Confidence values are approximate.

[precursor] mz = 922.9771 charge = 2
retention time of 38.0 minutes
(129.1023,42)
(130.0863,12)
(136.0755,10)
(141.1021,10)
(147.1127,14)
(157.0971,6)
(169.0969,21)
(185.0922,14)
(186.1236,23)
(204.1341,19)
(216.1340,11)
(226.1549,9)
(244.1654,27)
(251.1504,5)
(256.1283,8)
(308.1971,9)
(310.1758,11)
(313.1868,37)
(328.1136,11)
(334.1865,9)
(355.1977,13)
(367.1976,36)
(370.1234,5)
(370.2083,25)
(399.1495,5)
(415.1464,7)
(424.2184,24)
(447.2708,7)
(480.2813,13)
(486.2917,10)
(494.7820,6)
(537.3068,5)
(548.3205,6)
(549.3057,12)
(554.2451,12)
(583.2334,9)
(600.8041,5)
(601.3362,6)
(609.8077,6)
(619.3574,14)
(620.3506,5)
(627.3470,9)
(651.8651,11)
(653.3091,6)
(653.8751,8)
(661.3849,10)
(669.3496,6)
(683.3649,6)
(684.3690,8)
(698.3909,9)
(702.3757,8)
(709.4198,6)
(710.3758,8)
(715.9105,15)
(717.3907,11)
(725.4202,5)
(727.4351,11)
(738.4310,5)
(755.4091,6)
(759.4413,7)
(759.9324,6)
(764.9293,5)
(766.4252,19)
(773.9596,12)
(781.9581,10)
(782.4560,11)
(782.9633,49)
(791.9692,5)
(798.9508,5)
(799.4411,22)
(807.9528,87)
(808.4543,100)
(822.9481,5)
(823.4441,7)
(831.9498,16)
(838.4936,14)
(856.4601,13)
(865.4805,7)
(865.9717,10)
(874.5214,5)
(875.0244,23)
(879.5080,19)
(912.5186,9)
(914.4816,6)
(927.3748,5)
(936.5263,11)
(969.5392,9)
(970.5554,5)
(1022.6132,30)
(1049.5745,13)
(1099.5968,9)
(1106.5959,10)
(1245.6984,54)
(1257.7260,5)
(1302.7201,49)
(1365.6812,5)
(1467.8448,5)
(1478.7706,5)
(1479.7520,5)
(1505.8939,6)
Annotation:
147.1127 → y1
310.1758 → y2
367.1976 → y3
480.2813 → y4
627.3470 → y5
698.3909 → y6
799.4411 → y7
912.5186 → y8
1106.5959 → y9
1302.7201 → y11
651.8651 → y11++
715.9105 → y12++
807.9528 → y14++
328.1136 → b3
415.1464 → b4
609.8077 → b11++
1365.6812 → b12
1478.7706 → b13
129.1023 → y1-H2O
130.0863 → y1-NH3
798.9508 → y14-H2O++
856.4601 → y15-H2O++
600.8041 → b11-H2O++
313.1868 → int PSK
136.0755 → Y immonium
808.4543 → y14++ isotope
What it could be: {"DDPSKPVH[+57.0215]LTAFLGYK": "20%", "DDPSK[+57.0215]PVHLTAFLGYK": "15%"}
Too few site-determining ions to place the modification firmly.
Measured neutral mass: 1843.940 Da

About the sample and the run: Organism(s): Homo sapiens. Digested with trypsin. The fragmentation method was HCD, and the measurements were made on Q Exactive HF.